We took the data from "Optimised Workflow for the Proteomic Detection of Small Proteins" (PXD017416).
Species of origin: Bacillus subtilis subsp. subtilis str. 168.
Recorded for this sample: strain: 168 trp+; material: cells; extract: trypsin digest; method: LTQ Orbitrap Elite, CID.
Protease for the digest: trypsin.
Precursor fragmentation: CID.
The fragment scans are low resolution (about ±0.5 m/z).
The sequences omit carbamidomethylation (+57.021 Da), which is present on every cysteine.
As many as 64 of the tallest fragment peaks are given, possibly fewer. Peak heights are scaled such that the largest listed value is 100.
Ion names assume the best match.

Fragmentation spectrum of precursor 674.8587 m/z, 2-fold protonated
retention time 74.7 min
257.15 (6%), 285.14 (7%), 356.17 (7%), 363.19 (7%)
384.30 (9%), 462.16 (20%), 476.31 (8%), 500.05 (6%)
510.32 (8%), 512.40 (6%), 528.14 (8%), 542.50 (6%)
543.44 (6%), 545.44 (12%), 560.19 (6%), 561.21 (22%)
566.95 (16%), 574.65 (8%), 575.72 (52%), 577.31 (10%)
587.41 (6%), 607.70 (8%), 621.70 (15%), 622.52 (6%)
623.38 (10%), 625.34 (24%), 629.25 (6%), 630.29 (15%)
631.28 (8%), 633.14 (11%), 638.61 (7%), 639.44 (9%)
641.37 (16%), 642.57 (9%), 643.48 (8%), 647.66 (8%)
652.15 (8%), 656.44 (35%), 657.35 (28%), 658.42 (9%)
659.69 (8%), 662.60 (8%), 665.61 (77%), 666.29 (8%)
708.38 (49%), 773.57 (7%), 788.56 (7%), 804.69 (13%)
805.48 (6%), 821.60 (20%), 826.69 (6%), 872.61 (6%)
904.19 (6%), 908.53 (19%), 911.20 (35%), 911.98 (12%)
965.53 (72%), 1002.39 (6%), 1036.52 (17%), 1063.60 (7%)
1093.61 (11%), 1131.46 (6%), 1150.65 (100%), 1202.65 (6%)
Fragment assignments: 462.16 [y4], 561.21 [y5 +V], 708.38 [y6 +F], 821.60 [y7 +L], 908.53 [y8 +S], 965.53 [y9 +G], 1036.52 [y10 +A], 1093.61 [y11 +G], 1150.65 [y12 +G], 575.72 [y12 2+], 625.34 [y13 2+ +V], 384.30 [b5], 641.37 [b8 +GSL], 788.56 [b9 +F], 1131.46 [b12 +VDE], 1202.65 [b13 +A], 566.95 [y12-H2O 2+], 510.32 [b7-H2O], 623.38 [b8-H2O], 285.14 [a4], 356.17 [a5], 665.61 [precursor-H2O 2+]
ID: VVGGAGSLFVDEAK
P(correct): 99%
Explained intensity: 58%; Bonds covered: 12 of 13; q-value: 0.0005; Protein match: Uncharacterized protein YwnB (ywnB, P71037); Protein positions: 98-111; Taxon: Bacillus subtilis; Observed mass: 1347.703 Da; Peptide ends: one end was not made by the enzyme; Order not fixed by the main ion series: D11-E12